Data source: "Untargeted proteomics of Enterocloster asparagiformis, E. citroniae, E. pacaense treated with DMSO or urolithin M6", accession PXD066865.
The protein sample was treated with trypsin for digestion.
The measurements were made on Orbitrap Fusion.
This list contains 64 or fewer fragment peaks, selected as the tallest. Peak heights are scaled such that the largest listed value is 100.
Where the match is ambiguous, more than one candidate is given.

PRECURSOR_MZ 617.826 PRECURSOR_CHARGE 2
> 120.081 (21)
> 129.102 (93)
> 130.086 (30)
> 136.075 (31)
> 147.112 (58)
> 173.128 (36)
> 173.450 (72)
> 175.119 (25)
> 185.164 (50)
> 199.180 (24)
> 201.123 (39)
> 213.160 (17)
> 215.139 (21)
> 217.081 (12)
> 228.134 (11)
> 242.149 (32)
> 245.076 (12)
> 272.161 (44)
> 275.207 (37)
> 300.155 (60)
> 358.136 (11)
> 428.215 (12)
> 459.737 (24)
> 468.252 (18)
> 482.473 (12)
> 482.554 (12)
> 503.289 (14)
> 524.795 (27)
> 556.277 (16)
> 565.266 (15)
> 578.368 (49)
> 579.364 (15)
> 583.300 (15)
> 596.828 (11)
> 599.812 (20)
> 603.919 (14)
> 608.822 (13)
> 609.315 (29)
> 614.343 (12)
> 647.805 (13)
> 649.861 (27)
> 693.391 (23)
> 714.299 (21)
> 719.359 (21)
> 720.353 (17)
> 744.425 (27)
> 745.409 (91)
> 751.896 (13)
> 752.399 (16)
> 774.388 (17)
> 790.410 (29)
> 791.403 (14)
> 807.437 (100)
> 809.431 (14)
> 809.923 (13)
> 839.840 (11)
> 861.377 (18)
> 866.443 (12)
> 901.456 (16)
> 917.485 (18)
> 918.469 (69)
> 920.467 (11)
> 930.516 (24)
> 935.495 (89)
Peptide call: (fo)-SALQNDGFVKK (confidence 80%); else S(fo)ALQNDGFVKK (confidence 5%)
Peak annotations under the best match: immonium F = 120.081, y1-H2O = 129.102, y1-NH3 = 130.086, y1 = 147.112, LQ internal = 242.149, a3 = 272.161, y2 = 275.207, b3 = 300.155, QND internal = 358.136, b4 = 428.215, y8-NH3++ = 459.737, y8++ = 468.252, y9++ = 524.795, y5 = 578.368, precursor-H2O++ = 608.822, precursor-NH3++ = 609.315, y6 = 693.391, b7 = 714.299, y7-NH3 = 790.410, y7 = 807.437, b8 = 861.377, y8-H2O = 917.485, y8-NH3 = 918.469, y8 = 935.495